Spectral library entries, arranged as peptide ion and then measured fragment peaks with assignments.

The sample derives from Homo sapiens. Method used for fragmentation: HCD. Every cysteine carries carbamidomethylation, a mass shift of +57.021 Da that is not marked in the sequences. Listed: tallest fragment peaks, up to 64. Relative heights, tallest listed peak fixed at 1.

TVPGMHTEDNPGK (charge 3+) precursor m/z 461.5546
110.072 0.03 Imm-H
128.108 0.04
129.103 0.06 y1-18
130.087 0.02 y1-17
136.077 0.01
147.114 0.04 y1
149.046 0.02
155.083 0.04
167.057 0.09
173.130 0.55 a2
201.125 0.10 b2
204.136 0.03 y2
223.064 0.02
225.044 0.03
267.111 0.02
283.180 0.01 y3-18
301.061 0.01
301.189 0.14 y3
341.019 0.07
343.000 0.02
359.031 1.00
376.902 0.04
384.655 0.01
388.846 0.06
394.848 0.12 y11^3+
415.235 0.04 y4
423.183 0.03 PGMH internal
429.092 0.69
440.204 0.02 y8-18^2+
441.677 0.03
445.123 0.13
447.107 0.02
449.211 0.04 y8^2+
454.245 0.03
506.225 0.02
510.274 0.03
530.258 0.02 y5
534.236 0.01 y10-18^2+
534.736 0.01 y10-18^2+ isotope
543.240 0.05 y10^2+
582.762 0.07 y11-18^2+
583.266 0.08 y11-18^2+ isotope
591.769 0.36 y11^2+
653.275 0.01 PGMHTE internal
659.308 0.02 y6
678.362 0.03
750.295 0.02
760.353 0.09 y7
768.301 0.04
864.340 0.03
865.328 0.01
882.348 0.09
897.408 0.04 y8
1036.425 0.01
Reliability: very high

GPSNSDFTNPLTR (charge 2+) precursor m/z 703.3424
120.082 0.05 Imm-F
127.087 0.49 a2
129.103 0.03
155.082 0.43 b2
157.098 0.04 PS-28 internal
175.120 0.21 y1
185.093 0.07 PS internal
197.093 0.08
202.083 0.09 SN internal
224.104 0.13 b3-18
242.115 0.24 b3
259.140 0.04 y2-17
276.168 0.21 y2
293.126 0.09
299.137 0.07 PSN internal
311.135 0.13
321.120 0.04
338.148 0.12 b4-18
339.130 0.10 b4-17
356.159 0.15 b4
380.160 0.04
389.253 0.06 y3
398.170 0.05
408.154 0.13
425.182 0.05 b5-18
426.165 0.08 b5-17
443.192 0.06 b5
469.280 0.08 y4-17
477.176 0.05
486.306 1.00 y4
495.184 0.05
501.196 0.06 PSNSD internal
505.169 0.05
523.181 0.16
540.207 0.05 b6-18
541.193 0.12 b6-17
558.220 0.08 b6
600.350 0.48 y5
617.301 0.07 y11-18^2+
666.326 0.05
666.818 0.04
670.253 0.04
674.832 0.13 y12^2+
676.817 0.04
685.827 0.10
688.259 0.04 b7-17
694.337 0.13 prec-18^2+
694.832 0.23 prec-17^2+
701.398 0.80 y6
789.314 0.04 b8-17
848.467 0.89 y7
886.334 0.04
903.348 0.03 b9-17
963.495 0.73 y8
1032.517 0.08 y9-18
1050.528 0.73 y9
1146.563 0.03 y10-18
1147.552 0.09 y10-17
1164.573 0.37 y10
1166.563 0.05
1233.593 0.07 y11-18
1234.583 0.13 y11-17
1251.605 0.50 y11
1262.583 0.05
Reliability: very high

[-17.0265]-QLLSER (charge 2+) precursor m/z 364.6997
116.071 0.01
129.066 0.03
141.066 0.03
157.108 0.01 y1-18
158.092 0.05 y1-17
173.128 0.03 LS-28 internal
175.119 0.35 y1
183.113 0.02 LS-18 internal
189.086 0.03 SE-28 internal
197.128 0.25 a2
199.071 0.01 SE-18 internal
201.123 0.02 LS internal
217.081 0.05 SE internal
225.123 0.05 b2
252.641 0.02 y4^2+
269.124 0.02
286.150 0.02 y2-18
287.133 0.02 y2-17
304.161 0.18 y2
310.211 0.01 a3
326.146 0.02
338.144 0.02
338.206 0.01 b3
355.172 0.01
356.155 0.03
361.182 0.01
373.183 0.04 y3-18
374.164 0.03 y3-17
391.193 1.00 y3
401.177 0.05
486.266 0.06 y4-18
487.260 0.02
504.277 0.25 y4
Reliability: high

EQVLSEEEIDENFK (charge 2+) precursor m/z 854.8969
120.080 0.15 Imm-F
129.065 0.20
129.102 0.23 y1-18
130.086 0.05 y1-17
136.075 0.17
147.076 0.06
147.113 0.14 y1
175.118 0.15
185.164 0.07 VL-28 internal
201.123 0.14 LS internal
202.082 0.05
212.102 0.06
213.086 0.06
213.160 0.06 VL internal
223.070 0.05
240.097 0.70 b2-18
241.081 0.14 b2-17
258.108 0.82 b2
294.180 0.08 y2
311.171 0.38
324.146 0.06
339.166 0.90 b3-18
357.176 0.40 b3
405.669 0.06
408.223 0.16 y3
424.257 0.06
430.298 0.06
452.250 0.19 b4-18
475.167 0.06 SEEE internal
519.254 0.06 y4-18
537.266 0.16 y4
593.362 0.06
610.295 0.06
640.285 0.14
652.295 0.34 y5
697.322 0.08
765.373 0.24 y6
803.502 0.20
826.879 0.35
846.398 0.06
894.417 0.22 y7
901.414 0.05
940.426 0.18
958.433 0.24
1005.461 0.06
1023.460 0.26 y8
1025.488 0.06
1045.470 0.25
1053.510 0.17
1063.575 0.12
1132.498 0.31
1152.504 0.29 y9
1168.543 0.32
1175.626 0.07
1222.514 0.07 y10-17
1239.538 1.00 y10
1267.624 0.12
1279.544 0.06
1352.626 0.53 y11
1353.613 0.30
1373.664 0.05
1450.635 0.07
1451.665 0.32
1452.692 0.23
Reliability: very high